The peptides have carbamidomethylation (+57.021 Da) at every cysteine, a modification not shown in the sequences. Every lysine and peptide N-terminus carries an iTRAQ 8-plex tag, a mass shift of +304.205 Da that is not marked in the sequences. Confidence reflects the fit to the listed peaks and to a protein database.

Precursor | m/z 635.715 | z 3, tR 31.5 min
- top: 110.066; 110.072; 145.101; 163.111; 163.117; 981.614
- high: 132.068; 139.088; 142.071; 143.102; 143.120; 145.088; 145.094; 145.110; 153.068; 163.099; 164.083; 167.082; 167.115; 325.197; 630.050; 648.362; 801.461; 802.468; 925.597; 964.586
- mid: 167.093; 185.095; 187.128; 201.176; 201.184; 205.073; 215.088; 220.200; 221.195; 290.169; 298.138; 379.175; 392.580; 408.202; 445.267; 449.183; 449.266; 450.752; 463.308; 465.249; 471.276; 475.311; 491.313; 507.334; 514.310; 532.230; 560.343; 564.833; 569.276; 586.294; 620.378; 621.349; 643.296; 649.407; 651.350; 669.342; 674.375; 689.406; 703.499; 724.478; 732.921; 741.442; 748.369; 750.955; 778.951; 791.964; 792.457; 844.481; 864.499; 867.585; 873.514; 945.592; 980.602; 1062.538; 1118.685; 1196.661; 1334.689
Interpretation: TGPNLHGLFGRK (0.90)
Modifications: only the fixed ones
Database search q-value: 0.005
Observed mass: 1904.123 Da
Residues the ladder does not order: T1-P3, G7-F9, G10-K12
Explained peaks:
| m/z | ion |
|---|---|
| 981.614 | y6 |
| 491.313 | y6++ |
| 1118.685 | y7 |
| 560.343 | b3 |
| 674.375 | b4 |
| 621.349 | b9++ |
| 964.586 | y6-NH3 |
| 445.267 | b2-H2O |
| 630.050 | p-NH3+++ |
| 110.072 | imm H |

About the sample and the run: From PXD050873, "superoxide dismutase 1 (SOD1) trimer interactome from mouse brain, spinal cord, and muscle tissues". The sample was obtained from Mus musculus. Proteolysis was carried out with trypsin. The instrument used was 5800 TOF/TOF.